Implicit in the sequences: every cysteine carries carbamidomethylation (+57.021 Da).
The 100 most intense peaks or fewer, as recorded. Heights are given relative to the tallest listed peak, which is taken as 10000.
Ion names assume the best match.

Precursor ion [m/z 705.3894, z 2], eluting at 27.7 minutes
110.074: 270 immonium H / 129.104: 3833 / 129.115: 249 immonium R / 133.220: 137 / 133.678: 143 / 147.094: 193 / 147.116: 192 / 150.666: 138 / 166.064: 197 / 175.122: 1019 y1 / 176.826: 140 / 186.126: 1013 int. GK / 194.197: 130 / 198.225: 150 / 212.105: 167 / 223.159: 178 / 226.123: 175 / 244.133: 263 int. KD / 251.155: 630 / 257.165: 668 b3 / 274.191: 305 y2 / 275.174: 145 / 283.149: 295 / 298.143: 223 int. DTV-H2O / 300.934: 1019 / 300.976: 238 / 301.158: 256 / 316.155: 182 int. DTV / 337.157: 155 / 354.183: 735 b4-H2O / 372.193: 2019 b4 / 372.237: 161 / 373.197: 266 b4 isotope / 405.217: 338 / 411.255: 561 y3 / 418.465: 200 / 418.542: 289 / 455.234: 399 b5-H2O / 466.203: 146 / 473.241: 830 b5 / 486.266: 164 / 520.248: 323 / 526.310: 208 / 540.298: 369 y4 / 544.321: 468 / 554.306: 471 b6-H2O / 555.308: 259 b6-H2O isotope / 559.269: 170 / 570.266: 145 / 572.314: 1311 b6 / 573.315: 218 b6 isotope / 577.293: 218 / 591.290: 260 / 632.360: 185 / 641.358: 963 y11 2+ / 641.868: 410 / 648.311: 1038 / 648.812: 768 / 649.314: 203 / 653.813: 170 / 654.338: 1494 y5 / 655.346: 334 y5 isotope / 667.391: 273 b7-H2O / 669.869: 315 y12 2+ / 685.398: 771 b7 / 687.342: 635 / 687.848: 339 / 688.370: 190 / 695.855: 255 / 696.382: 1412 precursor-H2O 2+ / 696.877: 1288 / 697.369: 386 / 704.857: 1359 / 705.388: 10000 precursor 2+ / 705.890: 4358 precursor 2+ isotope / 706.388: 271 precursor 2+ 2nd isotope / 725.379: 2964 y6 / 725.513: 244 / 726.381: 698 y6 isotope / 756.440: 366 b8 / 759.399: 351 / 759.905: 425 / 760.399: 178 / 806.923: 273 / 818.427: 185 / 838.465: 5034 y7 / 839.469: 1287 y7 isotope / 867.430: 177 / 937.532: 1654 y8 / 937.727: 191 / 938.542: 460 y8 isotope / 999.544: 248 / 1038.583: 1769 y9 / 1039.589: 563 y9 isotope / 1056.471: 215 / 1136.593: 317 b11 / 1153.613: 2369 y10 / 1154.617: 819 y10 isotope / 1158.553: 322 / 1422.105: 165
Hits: {"AGKDTVLANEHVR": "99%"}
Monoisotopic mass: 1408.7423 Da
Share of listed intensity explained: 70%
Cleavages seen: 12 of 12
Source protein: Peptide ABC transporter substrate-binding protein (oppA, A0A1D2KMJ9)
Residues: 307-319
Protein's organism: Brochothrix thermosphacta
Observed mass: 1408.764 Da
Order not fixed by the main ion series: none

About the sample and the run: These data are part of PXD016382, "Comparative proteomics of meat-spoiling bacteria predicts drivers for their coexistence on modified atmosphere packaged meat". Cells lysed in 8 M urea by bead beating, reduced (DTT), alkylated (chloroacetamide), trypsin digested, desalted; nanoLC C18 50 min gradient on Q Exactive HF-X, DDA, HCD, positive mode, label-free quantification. Sample conditions: material: bacterial cells; medium: meat simulation medium; time: exponential growth phase. For digestion, trypsin was used. Setup: Q Exactive HF-X, HCD.